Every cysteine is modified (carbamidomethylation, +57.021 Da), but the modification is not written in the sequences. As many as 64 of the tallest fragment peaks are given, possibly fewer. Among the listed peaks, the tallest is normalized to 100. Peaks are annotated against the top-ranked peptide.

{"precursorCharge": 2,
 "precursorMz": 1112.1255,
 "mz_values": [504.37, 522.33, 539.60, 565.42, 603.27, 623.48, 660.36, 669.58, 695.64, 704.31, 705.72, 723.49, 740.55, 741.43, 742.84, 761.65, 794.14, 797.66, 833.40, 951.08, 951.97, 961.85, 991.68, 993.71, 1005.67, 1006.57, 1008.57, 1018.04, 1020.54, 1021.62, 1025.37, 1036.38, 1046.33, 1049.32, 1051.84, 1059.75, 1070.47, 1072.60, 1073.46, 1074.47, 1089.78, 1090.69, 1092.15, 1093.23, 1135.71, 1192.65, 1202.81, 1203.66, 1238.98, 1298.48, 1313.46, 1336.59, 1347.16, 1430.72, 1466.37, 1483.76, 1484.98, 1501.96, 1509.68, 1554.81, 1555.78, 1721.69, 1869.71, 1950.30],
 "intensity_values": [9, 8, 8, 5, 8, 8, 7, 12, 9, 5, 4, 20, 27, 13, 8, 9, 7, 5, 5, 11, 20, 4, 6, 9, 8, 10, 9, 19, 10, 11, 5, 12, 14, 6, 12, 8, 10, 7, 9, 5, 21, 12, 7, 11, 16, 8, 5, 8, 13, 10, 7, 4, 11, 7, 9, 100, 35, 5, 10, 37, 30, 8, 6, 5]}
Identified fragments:
504.37,y4
603.27,y5
704.31,y6
961.85,y9
1089.78,y10
1202.81,y11
1483.76,y14
742.84,y14++
1554.81,y15
1005.67,y19++
669.58,b6
740.55,b7
1021.62,b10
1072.60,y10-NH3
1046.33,y20-H2O++
723.49,b7-NH3
1501.96,b15-H2O
993.71,a10
741.43,b7 iso1
1090.69,y10 iso1
1555.78,y15 iso1
Best hit: NVNDIIAPALIQSGLTVTQQK, 90%
Mods: none
Error: +4.2 ppm
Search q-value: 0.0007
From protein: phosphopyruvate hydratase (M408DRAFT_9009, A0A0C3B9L0)
Position in protein: 68-88
Species: Serendipita vermifera
Observed mass: 2222.236 Da

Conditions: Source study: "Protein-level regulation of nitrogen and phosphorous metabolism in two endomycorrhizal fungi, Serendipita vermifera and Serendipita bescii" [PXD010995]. Origin (species): Serendipita vermifera MAFF 305830. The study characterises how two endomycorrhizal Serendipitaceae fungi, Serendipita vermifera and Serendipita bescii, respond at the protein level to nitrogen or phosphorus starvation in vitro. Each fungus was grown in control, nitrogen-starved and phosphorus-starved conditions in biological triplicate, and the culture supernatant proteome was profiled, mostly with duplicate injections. The digesting enzyme was trypsin. Fragment masses are of low resolution, good to about 0.5 m/z.